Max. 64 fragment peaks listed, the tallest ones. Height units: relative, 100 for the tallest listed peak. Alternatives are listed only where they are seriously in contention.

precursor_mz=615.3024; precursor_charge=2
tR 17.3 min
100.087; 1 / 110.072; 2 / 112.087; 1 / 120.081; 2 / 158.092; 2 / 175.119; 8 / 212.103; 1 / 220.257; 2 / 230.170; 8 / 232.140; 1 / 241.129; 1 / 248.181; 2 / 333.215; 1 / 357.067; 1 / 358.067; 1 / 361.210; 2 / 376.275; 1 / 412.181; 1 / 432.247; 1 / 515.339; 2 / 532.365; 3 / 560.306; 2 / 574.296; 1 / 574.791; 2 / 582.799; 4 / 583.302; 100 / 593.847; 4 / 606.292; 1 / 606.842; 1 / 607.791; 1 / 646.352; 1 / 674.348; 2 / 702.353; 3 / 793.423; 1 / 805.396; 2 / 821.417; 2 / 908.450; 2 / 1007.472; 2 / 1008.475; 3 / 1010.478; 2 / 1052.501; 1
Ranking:
1) (tmt)-MAQNFSM(ox)R [0.90]
Calculated monoisotopic mass: 1228.5896 Da | Precursor mass error: +0.6 ppm | Share of listed intensity explained: 74% | Bonds covered: 7 of 7 | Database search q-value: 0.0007 | From protein: DNA gyrase subunit A (gyrA, A0A6P1ZJT4) | Location: 106-113 | Protein's organism: Oceanidesulfovibrio marinus
Peak labels: 112.087 imm(R-NH3), 120.081 imm(F), 158.092 y1-NH3, 175.119 y1, 230.170 intact tag, 333.215 a1, 361.210 b1, 432.247 b2, 560.306 b3, 583.302 precursor-CH4SO 2+, 606.292 precursor-H2O 2+, 646.352 a4, 674.348 b4, 793.423 a5, 805.396 y7-CH4SO, 821.417 b5, 908.450 b6

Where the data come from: Origin (species): Oceanidesulfovibrio marinus. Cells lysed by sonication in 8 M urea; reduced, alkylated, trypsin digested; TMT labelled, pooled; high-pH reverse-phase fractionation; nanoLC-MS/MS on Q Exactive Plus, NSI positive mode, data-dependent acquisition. Sample details: run type: fraction series; strain: CS1; material: cells. enzyme=trypsin. MS/MS on Q Exactive Plus, fragmentation by HCD.